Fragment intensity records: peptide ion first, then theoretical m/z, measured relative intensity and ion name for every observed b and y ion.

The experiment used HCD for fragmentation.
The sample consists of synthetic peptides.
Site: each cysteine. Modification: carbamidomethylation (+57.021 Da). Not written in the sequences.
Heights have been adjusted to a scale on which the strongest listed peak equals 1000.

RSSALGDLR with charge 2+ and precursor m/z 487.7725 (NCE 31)
175.12/84 [y1+]
288.20/1000 [y2+]
331.17/3 [b3+]
344.17/2 [b7++]
402.21/14 [b4+]
460.25/7 [y4+]
515.29/20 [b5+]
572.32/20 [b6+]
573.34/12 [y5+]
644.37/9 [y6+]
687.34/890 [b7+]
731.40/15 [y7+]
800.43/24 [b8+]
818.44/49 [y8+]

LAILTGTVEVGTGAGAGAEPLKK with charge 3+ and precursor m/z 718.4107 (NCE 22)
147.11/15 [y1+]
185.13/252 [b2+]
298.21/421 [b3+]
411.30/157 [b4+]
485.34/22 [y4+]
512.34/119 [b5+]
628.35/33 [y14++]
692.88/87 [y15++]
742.41/78 [y16++]
792.93/123 [y17++]
821.44/687 [y18++]
871.97/1000 [y19++]
928.51/672 [y20++]
985.05/327 [y21++]
1020.57/74 [y22++]

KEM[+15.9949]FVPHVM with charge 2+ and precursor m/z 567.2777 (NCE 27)
150.06/39 [y1+]
249.13/127 [y2+]
258.14/11 [b2+]
326.16/13 [b5++]
374.69/15 [b6++]
386.19/34 [y3+]
405.18/13 [b3+]
438.71/5 [y7++]
443.22/1000 [b7++]
483.24/234 [y4+]
492.75/323 [b8++]
552.25/11 [b4+]
582.31/14 [y5+]
651.32/192 [b5+]
729.38/27 [y6+]
748.37/136 [b6+]
876.41/46 [y7+]
885.43/179 [b7+]
1005.45/63 [y8+]

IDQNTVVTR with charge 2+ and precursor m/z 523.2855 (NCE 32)
175.12/202 [y1+]
229.12/489 [b2+]
237.66/6 [y4++]
276.17/477 [y2+]
288.18/14 [y5++]
345.20/5 [y6++]
357.18/165 [b3+]
375.24/929 [y3+]
409.23/90 [y7++]
466.74/27 [y8++]
471.22/48 [b4+]
474.30/638 [y4+]
572.27/30 [b5+]
575.35/683 [y5+]
689.39/999 [y6+]
770.40/2 [b7+]
817.45/648 [y7+]
871.45/4 [b8+]
932.48/1000 [y8+]

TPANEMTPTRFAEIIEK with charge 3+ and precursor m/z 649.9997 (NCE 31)
147.11/702 [y1+]
199.11/493 [b2+]
270.14/293 [b3+]
276.16/421 [y2+]
384.19/127 [b4+]
389.24/194 [y3+]
502.32/117 [y4+]
513.23/104 [b5+]
602.34/320 [y10++]
631.37/162 [y5+]
652.86/348 [y11++]
659.32/51 [b12++]
718.38/466 [y12++]
723.84/307 [b13++]
780.38/158 [b14++]
782.91/348 [y13++]
839.93/990 [y14++]
849.47/55 [y7+]
875.45/1000 [y15++]
923.97/138 [y16++]
1203.67/65 [y10+]

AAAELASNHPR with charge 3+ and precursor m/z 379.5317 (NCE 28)
143.08/916 [b2+]
175.12/166 [y1+]
205.12/57 [y3++]
214.12/134 [b3+]
272.17/748 [y2+]
305.66/181 [y5++]
341.17/516 [y6++]
397.72/816 [y7++]
409.23/214 [y3+]
462.24/352 [y8++]
497.76/739 [y9++]
523.27/297 [y4+]
533.28/90 [y10++]
610.31/921 [y5+]
681.34/1000 [y6+]
794.43/513 [y7+]

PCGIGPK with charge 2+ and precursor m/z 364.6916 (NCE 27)
147.11/164 [y1+]
244.17/130 [y2+]
258.09/129 [b2+]
301.19/240 [y3+]
315.11/79 [b3+]
414.27/52 [y4+]
428.20/42 [b4+]
471.29/352 [y5+]
485.22/168 [b5+]
631.32/1000 [y6+]

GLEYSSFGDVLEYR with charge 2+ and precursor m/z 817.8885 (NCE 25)
171.11/518 [b2+]
175.12/246 [y1+]
300.16/683 [b3+]
338.18/276 [y2+]
467.22/266 [y3+]
580.31/211 [y4+]
668.31/119 [y11++]
679.38/142 [y5+]
794.40/155 [y6+]
851.43/998 [y7+]
998.49/526 [y8+]
1085.53/810 [y9+]
1168.55/127 [b11+]
1172.56/1000 [y10+]
1335.62/355 [y11+]
1464.66/142 [y12+]

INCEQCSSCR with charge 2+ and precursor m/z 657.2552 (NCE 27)
175.12/113 [y1+]
228.13/489 [b2+]
335.15/82 [y2+]
388.16/234 [b3+]
422.18/266 [y3+]
509.21/354 [y4+]
517.21/170 [b4+]
543.69/626 [y8++]
600.71/705 [y9++]
669.24/801 [y5+]
797.30/622 [y6+]
926.35/468 [y7+]
1086.38/1000 [y8+]
1200.42/152 [y9+]

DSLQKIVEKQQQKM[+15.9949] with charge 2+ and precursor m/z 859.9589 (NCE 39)
166.05/298 [y1+]
203.07/743 [b2+]
294.15/1000 [y2+]
316.15/704 [b3+]
422.21/133 [y3+]
444.21/604 [b4+]
550.27/134 [y4+]
572.30/200 [b5+]
585.33/59 [b10++]
649.36/106 [b11++]
678.32/118 [y5+]
685.39/961 [b6+]
713.39/45 [b12++]
777.44/67 [b13++]
784.46/297 [b7+]
806.42/253 [y6+]
913.50/140 [b8+]
935.46/216 [y7+]
1034.53/266 [y8+]
1041.59/67 [b9+]
1147.61/192 [y9+]
1169.65/73 [b10+]
1275.71/69 [y10+]

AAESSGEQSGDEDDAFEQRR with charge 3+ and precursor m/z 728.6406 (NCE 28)
143.08/480 [b2+]
175.12/36 [y1+]
272.12/205 [b3+]
359.16/82 [b4+]
403.72/58 [y6++]
461.23/96 [y7++]
583.27/123 [y9++]
632.25/66 [b7+]
640.78/41 [y10++]
669.29/242 [y11++]
712.81/449 [y12++]
776.83/360 [y13++]
806.43/60 [y6+]
841.36/213 [y14++]
869.87/783 [y15++]
913.38/882 [y16++]
956.90/1000 [y17++]
1021.42/432 [y18++]

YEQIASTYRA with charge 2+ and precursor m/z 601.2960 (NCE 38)
246.16/47 [y2+]
293.11/381 [b2+]
409.22/96 [y3+]
421.17/281 [b3+]
510.27/150 [y4+]
534.26/16 [b4+]
597.30/620 [y5+]
668.34/1000 [y6+]
781.42/461 [y7+]
909.48/362 [y8+]
1038.52/78 [y9+]

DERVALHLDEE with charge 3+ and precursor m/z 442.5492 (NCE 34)
148.06/476 [y1+]
201.09/31 [b3++]
245.08/58 [b2+]
250.63/4 [b4++]
286.15/20 [b5++]
342.69/4 [b6++]
401.18/129 [b3+]
411.22/651 [b7++]
467.76/391 [b8++]
500.25/70 [b4+]
525.27/1000 [b9++]
571.28/112 [b5+]
589.79/139 [b10++]
684.37/473 [b6+]
821.43/112 [b7+]
934.51/4 [b8+]
1049.54/3 [b9+]